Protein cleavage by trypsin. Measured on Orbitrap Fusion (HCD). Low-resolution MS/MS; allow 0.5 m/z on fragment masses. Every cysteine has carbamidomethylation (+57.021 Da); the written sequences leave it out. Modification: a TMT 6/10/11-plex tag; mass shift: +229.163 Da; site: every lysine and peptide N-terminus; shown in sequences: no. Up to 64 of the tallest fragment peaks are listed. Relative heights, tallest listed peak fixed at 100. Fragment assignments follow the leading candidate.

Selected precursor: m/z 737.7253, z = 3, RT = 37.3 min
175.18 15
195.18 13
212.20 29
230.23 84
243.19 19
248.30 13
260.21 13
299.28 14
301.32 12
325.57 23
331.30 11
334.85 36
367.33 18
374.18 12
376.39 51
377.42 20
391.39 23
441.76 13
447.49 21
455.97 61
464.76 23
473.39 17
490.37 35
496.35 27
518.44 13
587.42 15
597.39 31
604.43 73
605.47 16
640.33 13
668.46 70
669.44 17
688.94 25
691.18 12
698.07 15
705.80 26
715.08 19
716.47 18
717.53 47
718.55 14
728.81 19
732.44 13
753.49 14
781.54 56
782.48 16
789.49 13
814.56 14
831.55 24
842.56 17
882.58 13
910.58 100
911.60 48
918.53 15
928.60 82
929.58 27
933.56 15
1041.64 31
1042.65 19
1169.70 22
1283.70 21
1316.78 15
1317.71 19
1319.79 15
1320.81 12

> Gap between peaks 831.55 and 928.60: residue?
The separation is 97.05, consistent with proline (P) at residue mass 97.05.

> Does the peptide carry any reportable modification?
No, there is none to report.

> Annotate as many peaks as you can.
376.39: y1 +K
490.37: y2 +N
604.43: y3 +N
717.53: y4 +L
831.55: y5 +N
928.60: y6 +P
367.33: b1 +H
496.35: b2 +E
597.39: b3 +T
299.28: b3++
668.46: b4 +A
334.85: b4++
781.54: b5 +L
391.39: b5++
910.58: b6 +E
455.97: b6++
1041.64: b7 +M
1169.70: b8 +Q
1283.70: b9 +N
691.18: b10++ +P
918.53: b14++
473.39: y2-NH3
587.42: y3-NH3
814.56: y5-NH3
753.49: a5
882.58: a6
605.47: y3 iso1
669.44: b4 iso1
718.55: y4 iso1
782.48: b5 iso1
911.60: b6 iso1
929.58: y6 iso1

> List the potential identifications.
* HETALEMQNPNLNNK | 99%